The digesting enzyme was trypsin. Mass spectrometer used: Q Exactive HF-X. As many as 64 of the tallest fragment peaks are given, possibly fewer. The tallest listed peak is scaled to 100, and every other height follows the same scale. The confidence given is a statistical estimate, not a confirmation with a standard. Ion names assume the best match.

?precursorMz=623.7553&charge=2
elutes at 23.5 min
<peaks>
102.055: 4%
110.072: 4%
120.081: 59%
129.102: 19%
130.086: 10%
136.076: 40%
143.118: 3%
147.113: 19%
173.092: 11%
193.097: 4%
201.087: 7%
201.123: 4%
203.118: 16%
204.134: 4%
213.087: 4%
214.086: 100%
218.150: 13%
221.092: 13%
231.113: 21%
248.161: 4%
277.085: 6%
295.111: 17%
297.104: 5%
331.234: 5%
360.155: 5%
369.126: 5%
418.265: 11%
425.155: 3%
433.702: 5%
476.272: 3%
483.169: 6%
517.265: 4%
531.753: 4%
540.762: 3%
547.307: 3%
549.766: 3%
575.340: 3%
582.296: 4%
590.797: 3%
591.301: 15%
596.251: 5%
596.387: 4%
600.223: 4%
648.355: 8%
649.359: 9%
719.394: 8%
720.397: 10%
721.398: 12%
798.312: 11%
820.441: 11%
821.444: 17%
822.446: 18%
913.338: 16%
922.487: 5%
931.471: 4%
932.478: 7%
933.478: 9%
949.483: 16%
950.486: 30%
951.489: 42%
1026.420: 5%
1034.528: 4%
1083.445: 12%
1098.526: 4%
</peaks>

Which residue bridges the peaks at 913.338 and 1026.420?
For a gap of 113.082, the match is leucine or isoleucine (L/I), with residue mass 113.084.

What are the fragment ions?
129.102: y(1)-18
130.086: y(1)-17
136.076: Y immonium
147.113: y(1)
193.097: a(2)
221.092: b(2)
369.126: y(2)
483.169: y(3)
596.251: y(4)
798.312: y(6)
913.338: y(7)
1026.420: y(8)
1083.445: y(9)

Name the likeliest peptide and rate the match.
YGLDSDLNC(+119.00)K
Confidence: fairly confident

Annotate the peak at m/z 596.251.
Ion y(4) is the peak at m/z 596.251: the last 4 residues (LNCK), charge 1+.

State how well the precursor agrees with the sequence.
By calculation the m/z is 623.7576, which means an error of -3.6 ppm.

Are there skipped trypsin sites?
None present.

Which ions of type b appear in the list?
b2.